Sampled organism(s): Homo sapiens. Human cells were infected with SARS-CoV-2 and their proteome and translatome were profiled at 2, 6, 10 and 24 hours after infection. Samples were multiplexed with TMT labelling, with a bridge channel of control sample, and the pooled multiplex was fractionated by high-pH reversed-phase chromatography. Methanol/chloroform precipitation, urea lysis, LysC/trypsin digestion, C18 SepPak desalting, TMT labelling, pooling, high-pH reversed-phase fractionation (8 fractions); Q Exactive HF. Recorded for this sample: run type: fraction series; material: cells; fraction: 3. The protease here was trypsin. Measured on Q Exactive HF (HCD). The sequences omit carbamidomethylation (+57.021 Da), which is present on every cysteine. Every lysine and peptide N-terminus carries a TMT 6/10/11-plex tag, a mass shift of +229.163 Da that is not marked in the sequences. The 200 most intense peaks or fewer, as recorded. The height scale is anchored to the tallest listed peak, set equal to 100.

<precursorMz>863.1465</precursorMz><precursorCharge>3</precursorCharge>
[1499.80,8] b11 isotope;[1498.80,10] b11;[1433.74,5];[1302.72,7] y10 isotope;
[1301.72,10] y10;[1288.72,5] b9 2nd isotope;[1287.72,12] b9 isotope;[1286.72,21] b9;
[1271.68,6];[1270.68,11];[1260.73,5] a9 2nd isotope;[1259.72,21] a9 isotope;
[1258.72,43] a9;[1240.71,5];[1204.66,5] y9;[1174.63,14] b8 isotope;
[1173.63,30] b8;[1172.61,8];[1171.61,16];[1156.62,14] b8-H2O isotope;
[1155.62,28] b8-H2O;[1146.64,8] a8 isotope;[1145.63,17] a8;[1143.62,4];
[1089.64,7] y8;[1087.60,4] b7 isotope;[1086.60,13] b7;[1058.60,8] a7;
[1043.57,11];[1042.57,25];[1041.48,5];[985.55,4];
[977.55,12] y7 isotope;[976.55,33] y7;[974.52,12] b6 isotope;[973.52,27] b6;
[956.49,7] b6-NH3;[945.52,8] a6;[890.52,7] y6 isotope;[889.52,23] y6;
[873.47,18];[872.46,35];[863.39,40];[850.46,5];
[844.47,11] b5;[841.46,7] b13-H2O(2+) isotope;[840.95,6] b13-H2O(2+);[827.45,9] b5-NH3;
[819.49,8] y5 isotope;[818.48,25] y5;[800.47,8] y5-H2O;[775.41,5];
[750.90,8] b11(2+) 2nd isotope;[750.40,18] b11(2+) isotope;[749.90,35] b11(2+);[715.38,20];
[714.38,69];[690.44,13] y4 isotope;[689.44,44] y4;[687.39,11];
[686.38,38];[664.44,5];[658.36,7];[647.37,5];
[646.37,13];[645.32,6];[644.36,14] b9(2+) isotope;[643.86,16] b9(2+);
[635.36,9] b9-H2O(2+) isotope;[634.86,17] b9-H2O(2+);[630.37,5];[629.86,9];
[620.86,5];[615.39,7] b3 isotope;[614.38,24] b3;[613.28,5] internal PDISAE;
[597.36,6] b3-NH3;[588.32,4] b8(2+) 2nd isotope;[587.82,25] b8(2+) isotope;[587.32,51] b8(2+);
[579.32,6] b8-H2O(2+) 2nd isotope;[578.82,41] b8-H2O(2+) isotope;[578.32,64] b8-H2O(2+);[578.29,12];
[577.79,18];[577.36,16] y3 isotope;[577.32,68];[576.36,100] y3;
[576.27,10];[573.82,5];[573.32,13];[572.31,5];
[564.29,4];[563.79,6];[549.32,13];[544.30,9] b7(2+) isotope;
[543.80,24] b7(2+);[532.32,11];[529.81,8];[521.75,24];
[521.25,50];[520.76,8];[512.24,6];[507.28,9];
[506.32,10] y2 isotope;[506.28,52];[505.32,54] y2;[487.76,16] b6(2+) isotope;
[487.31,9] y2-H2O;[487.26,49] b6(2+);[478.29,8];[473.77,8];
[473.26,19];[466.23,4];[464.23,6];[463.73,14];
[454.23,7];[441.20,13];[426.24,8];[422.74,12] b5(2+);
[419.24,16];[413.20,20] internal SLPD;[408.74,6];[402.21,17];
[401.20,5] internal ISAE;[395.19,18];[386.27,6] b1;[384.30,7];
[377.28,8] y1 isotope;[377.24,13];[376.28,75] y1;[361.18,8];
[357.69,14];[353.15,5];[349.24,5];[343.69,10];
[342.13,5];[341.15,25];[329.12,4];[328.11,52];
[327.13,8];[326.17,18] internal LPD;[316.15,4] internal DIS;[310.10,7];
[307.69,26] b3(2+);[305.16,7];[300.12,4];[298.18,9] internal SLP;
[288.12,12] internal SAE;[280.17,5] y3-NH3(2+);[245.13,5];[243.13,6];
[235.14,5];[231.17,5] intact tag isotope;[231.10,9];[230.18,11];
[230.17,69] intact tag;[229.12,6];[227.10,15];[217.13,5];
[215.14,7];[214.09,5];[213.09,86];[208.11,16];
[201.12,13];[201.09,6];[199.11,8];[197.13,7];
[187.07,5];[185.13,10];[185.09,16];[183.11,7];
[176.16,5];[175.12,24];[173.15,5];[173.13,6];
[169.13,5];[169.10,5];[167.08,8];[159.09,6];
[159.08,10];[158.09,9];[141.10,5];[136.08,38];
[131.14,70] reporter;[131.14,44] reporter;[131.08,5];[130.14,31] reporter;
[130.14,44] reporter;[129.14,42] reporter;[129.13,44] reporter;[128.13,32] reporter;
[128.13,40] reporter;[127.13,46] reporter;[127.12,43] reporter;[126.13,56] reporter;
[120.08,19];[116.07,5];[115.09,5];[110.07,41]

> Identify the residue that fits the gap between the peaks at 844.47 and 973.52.
A gap of 129.05 fits glutamate (E), residue mass 129.04.

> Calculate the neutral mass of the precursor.
2586.418 Da, obtained as 3 × (m/z − 1.00728).

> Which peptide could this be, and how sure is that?
RLDTEELSLPDISAEIAEK (99%)

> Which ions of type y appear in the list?
y1, y2, y3, y4, y5, y6, y7, y8, y9 and y10.

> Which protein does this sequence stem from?
Choline kinase alpha (CHKA, P35790), residues 213 to 231.